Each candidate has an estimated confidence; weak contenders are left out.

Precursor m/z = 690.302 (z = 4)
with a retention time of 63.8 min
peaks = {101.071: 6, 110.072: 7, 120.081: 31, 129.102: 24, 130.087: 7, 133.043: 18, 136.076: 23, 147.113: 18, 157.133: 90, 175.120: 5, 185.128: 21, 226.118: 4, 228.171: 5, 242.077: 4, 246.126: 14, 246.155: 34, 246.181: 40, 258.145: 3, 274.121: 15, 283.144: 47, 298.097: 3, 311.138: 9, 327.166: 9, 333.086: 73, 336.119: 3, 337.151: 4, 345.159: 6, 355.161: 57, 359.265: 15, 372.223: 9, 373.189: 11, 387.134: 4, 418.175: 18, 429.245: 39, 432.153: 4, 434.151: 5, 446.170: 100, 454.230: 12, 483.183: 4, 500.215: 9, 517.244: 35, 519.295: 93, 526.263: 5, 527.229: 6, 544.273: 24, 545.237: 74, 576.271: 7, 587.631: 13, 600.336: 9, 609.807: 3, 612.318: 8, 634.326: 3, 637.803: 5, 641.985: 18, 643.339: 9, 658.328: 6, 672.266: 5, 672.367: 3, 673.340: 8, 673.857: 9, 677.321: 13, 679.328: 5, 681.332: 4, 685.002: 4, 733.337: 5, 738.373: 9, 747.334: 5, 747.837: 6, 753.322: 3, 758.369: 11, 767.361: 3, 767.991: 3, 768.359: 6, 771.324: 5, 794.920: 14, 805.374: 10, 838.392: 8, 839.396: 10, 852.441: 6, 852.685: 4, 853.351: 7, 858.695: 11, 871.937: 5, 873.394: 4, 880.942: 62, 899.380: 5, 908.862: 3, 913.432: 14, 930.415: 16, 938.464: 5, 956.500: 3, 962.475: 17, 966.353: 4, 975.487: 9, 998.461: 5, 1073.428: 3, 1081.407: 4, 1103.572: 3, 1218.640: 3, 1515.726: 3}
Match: AIC[Carbamidomethyl]LC[Carbamidomethyl]HTVQVKDDHC[Trioxidation]GDDVDGPQK
Chance of being right: 0.40
Close rivals: n/a
Neutral mass: 2757.179 Da
Peak annotations: 101.071 imm(Q), 110.072 imm(H), 129.102 y1-18, 130.087 y1-17, 133.043 imm(C(cam)), 147.113 y1, 157.133 a2, 185.128 b2, 258.145 y2-17, 345.159 b3, 372.223 y3, 429.245 y4, 526.263 y5-18, 544.273 y5, 643.339 y6, 758.369 y7, 839.396 b14^2, 858.695 y22^3, 873.394 y8, 930.415 y9, 1081.407 y10

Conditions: Sample organism: Mus musculus. Conditions of this sample: genotype: wild type; material: kidney; extract: integral membrane fraction (carbonate-extracted); time: adult. Protease used: trypsin.